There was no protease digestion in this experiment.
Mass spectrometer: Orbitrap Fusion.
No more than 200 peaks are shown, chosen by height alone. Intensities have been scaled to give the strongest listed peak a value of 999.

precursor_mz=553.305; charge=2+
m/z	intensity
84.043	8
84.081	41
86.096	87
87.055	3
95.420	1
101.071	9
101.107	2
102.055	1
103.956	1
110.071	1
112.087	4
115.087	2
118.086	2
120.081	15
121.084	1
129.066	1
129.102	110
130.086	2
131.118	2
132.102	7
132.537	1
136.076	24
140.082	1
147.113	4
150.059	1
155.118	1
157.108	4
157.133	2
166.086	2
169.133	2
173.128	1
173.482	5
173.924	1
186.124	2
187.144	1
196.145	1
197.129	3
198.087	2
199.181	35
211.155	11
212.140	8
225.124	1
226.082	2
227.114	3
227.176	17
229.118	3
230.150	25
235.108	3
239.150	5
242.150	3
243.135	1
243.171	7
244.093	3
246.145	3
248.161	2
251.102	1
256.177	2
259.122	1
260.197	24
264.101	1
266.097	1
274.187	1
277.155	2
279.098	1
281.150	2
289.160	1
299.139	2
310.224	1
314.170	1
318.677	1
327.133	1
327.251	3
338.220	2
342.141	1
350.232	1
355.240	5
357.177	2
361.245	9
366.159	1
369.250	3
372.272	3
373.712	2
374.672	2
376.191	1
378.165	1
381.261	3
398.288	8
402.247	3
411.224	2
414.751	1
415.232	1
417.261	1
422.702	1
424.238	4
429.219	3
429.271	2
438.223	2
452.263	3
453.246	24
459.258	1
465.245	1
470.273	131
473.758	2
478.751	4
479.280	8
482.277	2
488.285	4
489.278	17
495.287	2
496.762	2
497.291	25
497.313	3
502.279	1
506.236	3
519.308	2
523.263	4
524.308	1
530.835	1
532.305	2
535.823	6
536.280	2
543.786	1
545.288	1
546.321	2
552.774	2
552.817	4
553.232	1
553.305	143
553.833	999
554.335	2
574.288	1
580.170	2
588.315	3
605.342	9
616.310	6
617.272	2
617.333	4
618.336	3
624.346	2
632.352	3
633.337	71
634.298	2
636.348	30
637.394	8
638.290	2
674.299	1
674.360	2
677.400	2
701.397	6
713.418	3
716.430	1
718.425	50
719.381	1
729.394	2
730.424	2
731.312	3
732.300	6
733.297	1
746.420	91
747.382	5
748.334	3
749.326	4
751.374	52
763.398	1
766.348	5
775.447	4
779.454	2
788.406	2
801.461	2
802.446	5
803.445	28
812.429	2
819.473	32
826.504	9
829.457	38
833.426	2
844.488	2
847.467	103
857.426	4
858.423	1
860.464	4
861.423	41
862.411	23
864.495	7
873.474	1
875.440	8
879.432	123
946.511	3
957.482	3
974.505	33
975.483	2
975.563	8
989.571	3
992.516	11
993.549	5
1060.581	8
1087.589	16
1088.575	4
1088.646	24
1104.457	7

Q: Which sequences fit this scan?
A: LLQDFSRNL
Confidence: 99%

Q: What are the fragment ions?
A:
84.043  imm(Q-NH3)
86.096  imm(L/I)
87.055  imm(N)
101.071  imm(Q)
112.087  imm(R-NH3)
120.081  imm(F)
121.084  imm(F) M+1
132.102  y1
199.181  a2
227.176  b2
229.118  y2-NH3
246.145  y2
318.677  y5(2+)
357.177  int LQD
376.191  y6(2+)
402.247  y3
478.751  b8-H2O(2+)
489.278  y4
496.762  y8(2+)
506.236  int DFSR
553.305  prec(2+)
617.333  b5
618.336  b5 M+1
636.348  y5
751.374  y6
860.464  b7
861.423  y7-H2O
862.411  y7-NH3
879.432  y7
946.511  a8
957.482  b8-NH3
974.505  b8
975.483  y8-NH3
992.516  y8

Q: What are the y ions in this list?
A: y1, y2, y3, y4, y5, y6, y7 and y8.

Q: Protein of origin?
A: Translocon-associated protein subunit gamma (SSR3, Q9UNL2), residues 16 to 24.